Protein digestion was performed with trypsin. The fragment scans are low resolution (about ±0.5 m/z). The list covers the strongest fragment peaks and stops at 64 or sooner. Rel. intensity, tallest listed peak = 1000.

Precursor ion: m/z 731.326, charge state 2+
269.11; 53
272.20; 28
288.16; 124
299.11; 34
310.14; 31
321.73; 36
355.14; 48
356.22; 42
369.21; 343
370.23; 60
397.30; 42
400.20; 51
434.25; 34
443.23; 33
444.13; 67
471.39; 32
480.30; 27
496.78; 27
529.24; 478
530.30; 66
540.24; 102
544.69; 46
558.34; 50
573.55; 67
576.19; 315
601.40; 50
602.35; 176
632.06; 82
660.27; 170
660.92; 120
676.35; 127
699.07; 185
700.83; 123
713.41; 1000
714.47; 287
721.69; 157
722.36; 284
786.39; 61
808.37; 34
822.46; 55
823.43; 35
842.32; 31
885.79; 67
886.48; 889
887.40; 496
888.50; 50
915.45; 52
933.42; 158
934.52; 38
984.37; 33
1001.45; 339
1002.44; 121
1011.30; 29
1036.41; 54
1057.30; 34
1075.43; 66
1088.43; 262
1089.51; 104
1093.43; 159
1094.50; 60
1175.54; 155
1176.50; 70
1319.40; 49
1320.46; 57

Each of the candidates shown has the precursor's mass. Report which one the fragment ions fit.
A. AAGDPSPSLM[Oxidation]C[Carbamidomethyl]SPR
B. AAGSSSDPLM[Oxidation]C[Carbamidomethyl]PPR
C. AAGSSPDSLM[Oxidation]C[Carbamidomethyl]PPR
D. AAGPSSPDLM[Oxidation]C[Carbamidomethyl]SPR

Option B: AAGSSSDPLM[Oxidation]C[Carbamidomethyl]PPR.

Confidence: confident
Labelled peaks:
- 886.48: y7
- 887.40: y7 isotope
- 529.24: y4
- 369.21: y3
- 1001.45: y8
- 576.19: b7
- 722.36: parent-H2O++
- 1088.43: y9
- 660.27: y12++
- 1093.43: b11
- 933.42: b10
- 1175.54: y10
- 676.35: y5
- 1002.44: y8 isotope
- 1089.51: y9 isotope
- 632.06: y11++
- 1176.50: y10 isotope
- 530.30: y4 isotope
- 1075.43: b11-H2O
- 786.39: b9
- 370.23: y3 isotope
- 1094.50: b11 isotope
- 269.11: b4-H2O
- 915.45: b10-H2O
- 558.34: b7-H2O
- 934.52: b10 isotope
- 443.23: b6-H2O
- 984.37: y8-NH3
- 272.20: y2